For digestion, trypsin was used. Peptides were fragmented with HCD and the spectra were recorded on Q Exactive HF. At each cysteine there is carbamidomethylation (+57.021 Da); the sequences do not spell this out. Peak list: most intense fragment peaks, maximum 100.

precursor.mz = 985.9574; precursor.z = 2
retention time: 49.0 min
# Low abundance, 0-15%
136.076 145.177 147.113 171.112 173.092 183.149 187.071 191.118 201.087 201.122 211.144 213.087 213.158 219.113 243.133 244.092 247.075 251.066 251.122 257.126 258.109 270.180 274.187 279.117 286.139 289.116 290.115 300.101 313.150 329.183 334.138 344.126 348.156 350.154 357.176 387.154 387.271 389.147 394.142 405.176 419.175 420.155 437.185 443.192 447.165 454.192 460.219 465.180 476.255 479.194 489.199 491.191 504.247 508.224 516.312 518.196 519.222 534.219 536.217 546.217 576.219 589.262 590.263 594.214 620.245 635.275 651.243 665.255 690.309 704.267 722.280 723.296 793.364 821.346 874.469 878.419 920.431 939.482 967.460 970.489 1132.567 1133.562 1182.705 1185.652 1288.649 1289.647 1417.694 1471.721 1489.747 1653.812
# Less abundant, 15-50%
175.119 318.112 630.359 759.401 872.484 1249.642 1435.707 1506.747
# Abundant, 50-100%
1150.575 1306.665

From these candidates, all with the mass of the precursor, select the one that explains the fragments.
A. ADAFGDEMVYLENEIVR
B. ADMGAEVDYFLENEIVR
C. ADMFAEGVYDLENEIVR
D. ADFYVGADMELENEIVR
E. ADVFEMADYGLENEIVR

Option C.

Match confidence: 99%
Peak identities:
| m/z | ion |
|---|---|
| 1150.575 | y9 |
| 1306.665 | y11 |
| 1435.707 | y12 |
| 1506.747 | y13 |
| 872.484 | y7 |
| 318.112 | b3 |
| 1249.642 | y10 |
| 630.359 | y5 |
| 759.401 | y6 |
| 175.119 | y1 |
| 465.180 | b4 |
| 536.217 | b5 |
| 1417.694 | y12-H2O |
| 251.122 | MF-CO internal |
| 437.185 | a4 |
| 405.176 | FAEG internal |
| 258.109 | AEG internal |
| 387.271 | y3 |
| 136.076 | immonium Y |
| 279.117 | MF internal |
| 219.113 | FA internal |
| 274.187 | y2 |
| 1653.812 | y14 |
| 350.154 | MFA internal |
| 722.280 | b7 |
| 394.142 | DMF internal |
| 348.156 | FAE internal |
| 201.087 | AE internal |
| 187.071 | b2 |
| 665.255 | b6 |
| 508.224 | a5 |
| 821.346 | b8 |
| 357.176 | LEN internal |
| 516.312 | y4 |
| 247.075 | DM internal |
| 1133.562 | y9-H2O isotope |
| 1289.647 | y11-NH3 |
| 704.267 | b7-H2O |
| 300.101 | b3-H2O |
| 1132.567 | y9-H2O |
| 447.165 | b4-H2O |
| 290.115 | a3 |
| 479.194 | MFAE internal |
| 173.092 | AE-CO internal |
| 191.118 | FA-CO internal |
| 243.133 | LE internal |
| 244.092 | EN internal |
| 970.489 | y8-NH3 |
| 1288.649 | y11-H2O |
| 213.158 | IV internal |
| 286.139 | EGV internal |